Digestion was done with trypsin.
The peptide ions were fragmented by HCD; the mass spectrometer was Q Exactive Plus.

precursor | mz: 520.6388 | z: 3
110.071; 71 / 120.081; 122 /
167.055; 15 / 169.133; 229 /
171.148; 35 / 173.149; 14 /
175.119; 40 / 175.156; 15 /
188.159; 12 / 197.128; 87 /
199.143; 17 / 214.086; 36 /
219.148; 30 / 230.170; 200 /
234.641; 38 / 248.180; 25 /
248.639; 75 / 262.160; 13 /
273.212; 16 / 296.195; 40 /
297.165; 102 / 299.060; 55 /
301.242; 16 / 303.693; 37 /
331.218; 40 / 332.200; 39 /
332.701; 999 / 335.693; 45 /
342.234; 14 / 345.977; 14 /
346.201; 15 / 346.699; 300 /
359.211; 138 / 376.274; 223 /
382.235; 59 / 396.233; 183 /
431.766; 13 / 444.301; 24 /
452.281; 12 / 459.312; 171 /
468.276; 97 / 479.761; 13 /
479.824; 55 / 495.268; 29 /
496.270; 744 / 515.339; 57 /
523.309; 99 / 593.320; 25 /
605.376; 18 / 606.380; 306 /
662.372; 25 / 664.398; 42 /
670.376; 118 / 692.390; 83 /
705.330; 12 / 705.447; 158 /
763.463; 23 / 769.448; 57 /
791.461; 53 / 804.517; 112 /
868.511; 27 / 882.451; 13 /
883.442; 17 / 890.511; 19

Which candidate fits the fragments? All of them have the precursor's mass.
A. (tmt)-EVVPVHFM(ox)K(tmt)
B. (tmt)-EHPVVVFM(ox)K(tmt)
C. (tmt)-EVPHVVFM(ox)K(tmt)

Answer B: (tmt)-EHPVVVFM(ox)K(tmt). Series b and y, matched ions: 6 for A, 16 for B and 12 for C.

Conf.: 99%
Interpreted peaks:
* 496.270 = b2
* 606.380 = y3-CH4SO
* 346.699 = b4^2
* 169.133 = int(PV-CO)
* 376.274 = y1
* 230.170 = whole tag
* 396.233 = b5^2
* 459.312 = y2-CH4SO
* 705.447 = y4-CH4SO
* 359.211 = b1
* 120.081 = Imm-F
* 670.376 = y3
* 804.517 = y5-CH4SO
* 297.165 = b3^2
* 523.309 = y2
* 468.276 = a2
* 197.128 = int(PV)
* 692.390 = b4
* 248.639 = b2^2
* 110.071 = Imm-H
* 769.448 = y4
* 791.461 = b5
* 335.693 = y3^2
* 664.398 = a4
* 296.195 = int(PVV)
* 331.218 = a1
* 303.693 = y3-CH4SO^2
* 171.148 = int(VV-CO)
* 868.511 = y5
* 593.320 = b3
* 763.463 = a5
* 199.143 = int(VV)
* 262.160 = y2^2